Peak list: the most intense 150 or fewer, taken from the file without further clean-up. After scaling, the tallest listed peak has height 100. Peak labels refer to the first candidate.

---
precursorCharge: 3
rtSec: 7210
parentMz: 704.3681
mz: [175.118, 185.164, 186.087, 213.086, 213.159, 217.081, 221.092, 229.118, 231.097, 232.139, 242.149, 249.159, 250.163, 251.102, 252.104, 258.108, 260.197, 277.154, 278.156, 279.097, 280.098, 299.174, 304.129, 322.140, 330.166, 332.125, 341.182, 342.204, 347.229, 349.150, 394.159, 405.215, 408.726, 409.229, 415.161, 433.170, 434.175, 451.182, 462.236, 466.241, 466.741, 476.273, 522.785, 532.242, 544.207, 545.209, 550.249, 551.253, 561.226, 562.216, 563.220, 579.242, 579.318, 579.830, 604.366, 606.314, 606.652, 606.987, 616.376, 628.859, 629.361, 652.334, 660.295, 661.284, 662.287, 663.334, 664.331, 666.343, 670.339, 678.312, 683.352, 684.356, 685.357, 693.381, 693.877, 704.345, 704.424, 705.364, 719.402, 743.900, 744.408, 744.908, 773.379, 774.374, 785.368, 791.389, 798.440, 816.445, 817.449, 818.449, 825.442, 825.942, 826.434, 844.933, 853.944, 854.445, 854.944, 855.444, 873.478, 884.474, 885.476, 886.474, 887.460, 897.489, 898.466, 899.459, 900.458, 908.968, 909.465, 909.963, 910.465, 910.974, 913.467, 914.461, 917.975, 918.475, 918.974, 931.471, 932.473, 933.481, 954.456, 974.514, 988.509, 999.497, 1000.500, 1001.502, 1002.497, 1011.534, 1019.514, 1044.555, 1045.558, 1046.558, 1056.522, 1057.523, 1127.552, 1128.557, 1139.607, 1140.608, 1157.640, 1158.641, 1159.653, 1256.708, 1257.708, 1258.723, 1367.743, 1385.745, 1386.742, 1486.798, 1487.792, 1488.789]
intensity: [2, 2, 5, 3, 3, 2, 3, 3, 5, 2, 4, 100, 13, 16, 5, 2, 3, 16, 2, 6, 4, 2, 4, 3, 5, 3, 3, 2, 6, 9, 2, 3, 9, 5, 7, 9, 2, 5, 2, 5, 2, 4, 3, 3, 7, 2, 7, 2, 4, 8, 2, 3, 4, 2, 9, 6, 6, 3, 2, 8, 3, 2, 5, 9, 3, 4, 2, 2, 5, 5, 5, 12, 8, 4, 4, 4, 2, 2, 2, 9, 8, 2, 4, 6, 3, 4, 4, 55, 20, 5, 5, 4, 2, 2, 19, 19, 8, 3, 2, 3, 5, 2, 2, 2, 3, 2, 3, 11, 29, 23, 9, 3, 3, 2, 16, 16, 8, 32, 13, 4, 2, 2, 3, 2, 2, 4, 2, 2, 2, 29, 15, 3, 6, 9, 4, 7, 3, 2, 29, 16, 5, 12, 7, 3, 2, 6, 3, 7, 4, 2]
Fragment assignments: 185.164: int(VL-CO), 186.087: int(QG), 213.086: int(DP), 213.159: int(VL), 217.081: int(ES), 221.092: int(GY), 229.118: int(EV), 231.097: int(TE), 242.149: int(IQ), 249.159: a2, 250.163: a2 M+1, 260.197: y2, 277.154: b2, 278.156: b2 M+1, 299.174: int(IQG), 304.129: int(GYT-H2O), 322.140: int(GYT), 330.166: int(TEV), 341.182: int(PDK), 342.204: int(EVL), 347.229: y3, 349.150: int(QGY), 394.159: int(YTE), 405.215: b3, 408.726: y7²⁺, 409.229: y7²⁺ M+1, 451.182: int(GYTE), 462.236: b4, 466.241: y8²⁺, 466.741: y8²⁺ M+1, 476.273: y4, 522.785: y9²⁺, 579.318: y10²⁺, 604.366: y5, 628.859: y11²⁺, 629.361: y11²⁺ M+1, 670.339: int(PDKESL), 693.381: y12²⁺, 693.877: y12²⁺ M+1, 743.900: y13²⁺, 744.408: y13²⁺ M+1, 744.908: y13²⁺ M+2, 798.440: y7-H2O, 816.445: y7, 817.449: y7 M+1, 818.449: y7 M+2, 825.442: y14²⁺, 825.942: y14²⁺ M+1, 844.933: y15-H2O²⁺, 853.944: y15²⁺, 854.445: y15²⁺ M+1, 854.944: y15²⁺ M+2, 855.444: y15²⁺ M+3, 908.968: y16-H2O²⁺, 909.465: y16-NH3²⁺, 909.963: y16-NH3²⁺ M+1, 910.465: y16-NH3²⁺ M+2, 910.974: y16-NH3²⁺ M+3, 913.467: y8-H2O, 917.975: y16²⁺, 918.475: y16²⁺ M+1, 918.974: y16²⁺ M+2, 931.471: y8, 932.473: y8 M+1, 933.481: y8 M+2, 954.456: b8, 974.514: y17²⁺, 1044.555: y9, 1045.558: y9 M+1, 1046.558: y9 M+2, 1157.640: y10, 1158.641: y10 M+1, 1159.653: y10 M+2, 1256.708: y11, 1257.708: y11 M+1, 1367.743: y12-H2O, 1385.745: y12, 1386.742: y12 M+1, 1486.798: y13, 1487.792: y13 M+1, 1488.789: y13 M+2
Peptide: YIQGYTEVLIDPDKESLK (almost certain)
PTMs: none
Calculated monoisotopic mass: 2110.0834 Da
Share of listed intensity explained: 73%
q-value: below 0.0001
Taxon: Aquifex aeolicus
Neutral mass: 2110.082 Da
Stretches of unproven order: P12-D13, L17-K18

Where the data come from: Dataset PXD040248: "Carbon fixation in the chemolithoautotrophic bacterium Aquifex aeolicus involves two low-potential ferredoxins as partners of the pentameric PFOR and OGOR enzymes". The biological source of the sample is Aquifex aeolicus. Sample conditions: strain: VF5; material: cells; medium: SME mineral medium with thiosulfate under H2/CO2; time: late exponential phase; extract: total protein extract (5% SDS), S-Trap digestion. The digestion used trypsin. The instrument in this experiment was Q Exactive; ions were fragmented by HCD.